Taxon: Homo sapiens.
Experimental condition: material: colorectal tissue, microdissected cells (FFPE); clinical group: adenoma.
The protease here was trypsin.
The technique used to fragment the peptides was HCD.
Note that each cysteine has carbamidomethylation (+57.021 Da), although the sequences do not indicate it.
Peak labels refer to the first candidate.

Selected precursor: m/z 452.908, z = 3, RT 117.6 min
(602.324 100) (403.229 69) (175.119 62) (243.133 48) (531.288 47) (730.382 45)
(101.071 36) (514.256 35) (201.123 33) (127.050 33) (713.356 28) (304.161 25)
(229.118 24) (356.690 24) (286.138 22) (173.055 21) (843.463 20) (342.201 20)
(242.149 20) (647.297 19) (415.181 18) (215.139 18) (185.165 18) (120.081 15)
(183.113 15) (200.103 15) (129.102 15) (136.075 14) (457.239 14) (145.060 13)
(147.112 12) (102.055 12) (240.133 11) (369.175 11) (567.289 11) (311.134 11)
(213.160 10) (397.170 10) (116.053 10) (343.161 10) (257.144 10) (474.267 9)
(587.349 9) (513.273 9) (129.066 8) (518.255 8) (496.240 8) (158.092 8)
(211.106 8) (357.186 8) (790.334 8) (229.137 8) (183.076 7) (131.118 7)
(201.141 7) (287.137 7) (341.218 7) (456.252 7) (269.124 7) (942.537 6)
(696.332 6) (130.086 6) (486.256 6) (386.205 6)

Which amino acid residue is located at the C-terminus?
Arginine (R).

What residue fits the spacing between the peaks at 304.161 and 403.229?
The step is 99.068; valine (V) has residue mass 99.068 and matches it.

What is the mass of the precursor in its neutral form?
The value is 1355.702 Da, the product of (m/z − 1.00728) and 3.

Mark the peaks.
175.119 [y(1)], 304.161 [y(2)], 403.229 [y(3)], 531.288 [y(4)], 602.324 [y(5)], 730.382 [y(6)], 843.463 [y(7)], 942.537 [y(8)], 173.055 [b(2)], 286.138 [b(3)], 415.181 [b(4)], 158.092 [y(1)-NH3], 287.137 [y(2)-NH3], 386.205 [y(3)-NH3], 513.273 [y(4)-H2O], 257.144 [y(4)-H2O++], 713.356 [y(6)-NH3], 356.690 [y(6)-H2O++], 397.170 [b(4)-H2O], 496.240 [b(5)-H2O], 145.060 [a(2)], 185.165 [internal-VL-CO], 200.103 [internal-QA], 201.123 [internal-DL-CO], 213.160 [internal-VL], 215.139 [internal-LE-CO], 229.118 [internal-DL], 242.149 [internal-LQ], 243.133 [internal-LE], 341.218 [internal-VLQ], 342.201 [internal-LEV], 101.071 [imm(Q)], 102.055 [imm(E)]

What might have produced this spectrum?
{"GDLEVLQAQVER": "near certain"}

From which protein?
Transient receptor potential cation channel subfamily M member 4 (TRPM4, Q8TD43), residues 342 to 353.

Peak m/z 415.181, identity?
The identity of the m/z 415.181 peak is b(4): the first 4 residues (GDLE), charge 1+.

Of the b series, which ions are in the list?
b2, b3 and b4.